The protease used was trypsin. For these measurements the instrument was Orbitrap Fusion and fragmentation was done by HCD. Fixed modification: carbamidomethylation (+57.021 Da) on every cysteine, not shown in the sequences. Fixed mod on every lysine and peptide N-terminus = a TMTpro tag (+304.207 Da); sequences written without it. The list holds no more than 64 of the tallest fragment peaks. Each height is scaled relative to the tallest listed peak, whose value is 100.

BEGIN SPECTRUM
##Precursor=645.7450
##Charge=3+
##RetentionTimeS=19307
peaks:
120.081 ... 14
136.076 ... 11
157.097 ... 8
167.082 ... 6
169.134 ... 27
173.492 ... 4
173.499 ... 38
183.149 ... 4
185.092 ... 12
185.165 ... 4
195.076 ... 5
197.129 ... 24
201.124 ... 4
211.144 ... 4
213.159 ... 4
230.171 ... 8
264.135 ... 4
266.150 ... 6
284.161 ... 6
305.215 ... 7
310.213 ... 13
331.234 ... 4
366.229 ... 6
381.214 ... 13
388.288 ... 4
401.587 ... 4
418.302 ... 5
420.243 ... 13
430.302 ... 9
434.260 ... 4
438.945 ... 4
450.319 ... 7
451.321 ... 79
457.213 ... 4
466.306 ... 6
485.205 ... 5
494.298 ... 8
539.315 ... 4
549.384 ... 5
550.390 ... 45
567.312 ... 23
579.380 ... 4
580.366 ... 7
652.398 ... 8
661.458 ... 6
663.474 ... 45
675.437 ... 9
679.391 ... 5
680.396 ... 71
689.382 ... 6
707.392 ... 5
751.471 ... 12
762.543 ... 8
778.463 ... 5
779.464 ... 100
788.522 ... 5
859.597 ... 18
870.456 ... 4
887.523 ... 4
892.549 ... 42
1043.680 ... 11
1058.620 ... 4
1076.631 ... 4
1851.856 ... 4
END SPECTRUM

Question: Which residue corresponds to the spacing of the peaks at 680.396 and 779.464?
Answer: Here the gap is 99.068, a match for valine (V) with its residue mass of 99.068.

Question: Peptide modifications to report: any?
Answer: None.

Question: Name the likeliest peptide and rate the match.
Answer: DFLVIPSPVLVK
Estimated probability: 99%
Alternative assignments: none

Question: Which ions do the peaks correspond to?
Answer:
120.08 → Imm-F
157.10 → int. PS-CO
167.08 → int. PS-H2O
169.13 → int. PV-CO
183.15 → int. IP-CO
185.09 → int. PS
185.17 → int. LV-CO
197.13 → int. PV
211.14 → int. IP
213.16 → int. LV
266.15 → int. SPV-H2O
284.16 → int. SPV
305.22 → intact tag
310.21 → int. VIP
381.21 → int. PSPV
420.24 → b(1)
430.30 → y(5)++
451.32 → y(1)
494.30 → int. PSPVL
539.32 → a(2)
550.39 → y(2)
567.31 → b(2)
652.40 → a(3)
663.47 → y(3)
680.40 → b(3)
751.47 → a(4)
762.54 → y(4)
779.46 → b(4)
859.60 → y(5)
892.55 → b(5)
1043.68 → y(7)
1058.62 → b(7)-H2O
1076.63 → b(7)

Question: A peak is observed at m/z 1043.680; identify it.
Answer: It is y(7) at m/z 1043.680: the last 7 residues (PSPVLVK), charge 1+.